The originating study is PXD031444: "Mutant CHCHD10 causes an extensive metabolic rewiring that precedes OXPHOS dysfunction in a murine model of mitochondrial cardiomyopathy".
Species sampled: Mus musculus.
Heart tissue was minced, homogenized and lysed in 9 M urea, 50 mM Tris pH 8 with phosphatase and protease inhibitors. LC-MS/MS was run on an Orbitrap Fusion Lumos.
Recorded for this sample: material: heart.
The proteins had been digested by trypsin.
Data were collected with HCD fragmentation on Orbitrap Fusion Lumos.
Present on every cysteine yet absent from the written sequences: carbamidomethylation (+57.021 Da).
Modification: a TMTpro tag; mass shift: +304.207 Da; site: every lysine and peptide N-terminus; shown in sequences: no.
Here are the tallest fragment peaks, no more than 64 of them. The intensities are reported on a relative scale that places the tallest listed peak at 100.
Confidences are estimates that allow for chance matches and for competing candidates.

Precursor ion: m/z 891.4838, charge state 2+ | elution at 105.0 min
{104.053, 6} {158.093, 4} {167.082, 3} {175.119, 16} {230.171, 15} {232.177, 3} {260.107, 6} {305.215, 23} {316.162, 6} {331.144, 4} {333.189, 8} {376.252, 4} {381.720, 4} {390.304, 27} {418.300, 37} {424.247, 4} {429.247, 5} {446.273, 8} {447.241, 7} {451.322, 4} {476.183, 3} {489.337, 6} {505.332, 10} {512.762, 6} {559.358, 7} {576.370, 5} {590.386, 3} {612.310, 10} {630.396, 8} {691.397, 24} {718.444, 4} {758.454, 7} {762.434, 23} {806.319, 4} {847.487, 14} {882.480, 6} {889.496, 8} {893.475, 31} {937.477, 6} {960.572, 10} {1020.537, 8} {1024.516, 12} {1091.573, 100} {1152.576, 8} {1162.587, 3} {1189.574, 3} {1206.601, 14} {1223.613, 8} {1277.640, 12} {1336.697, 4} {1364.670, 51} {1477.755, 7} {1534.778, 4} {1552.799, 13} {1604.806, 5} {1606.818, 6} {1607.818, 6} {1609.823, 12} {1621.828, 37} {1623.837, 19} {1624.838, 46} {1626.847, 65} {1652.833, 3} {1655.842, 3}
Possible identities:
1. ISADAMMQALLGTR: 99%
Molecular formula: C69[13C]7H133N19[15N]2O23S2
Calculated monoisotopic mass: 1780.9500 Da
Explained intensity: 59%
Backbone bonds with an ion: 12 of 13
Protein match: Troponin I, cardiac muscle (Tnni3, P48787)
Protein's organism: Mus musculus
Precursor neutral mass: 1780.953 Da
Order taken from the database: G12-T13
Marked peaks:
ion	m/z
Imm-M	104.053
y1-NH3	158.093
y1	175.119
internal MQ	260.107
whole tag	305.215
y3-NH3	316.162
internal MQA	331.144
y3	333.189
a1	390.304
b1	418.300
y4-NH3	429.247
y4	446.273
b2	505.332
y5	559.358
b3	576.370
y6	630.396
b4	691.397
y7	758.454
b5	762.434
prec-H2O²⁺	882.480
y8	889.496
b6	893.475
y9	1020.537
b7	1024.516
y10	1091.573
b8	1152.576
y11-NH3	1189.574
y11	1206.601
b9	1223.613
y12	1277.640
b10	1336.697
y13	1364.670
Likely interfering peptide: AITQELPSLLGSIGLGKNPGAPNCDK, charge 4, m/z 891.51; its peaks: y1 451.322, b2 489.337, b3 590.386, b4 718.444, b5 847.487, y5 937.477, b6 960.572, y8 1162.587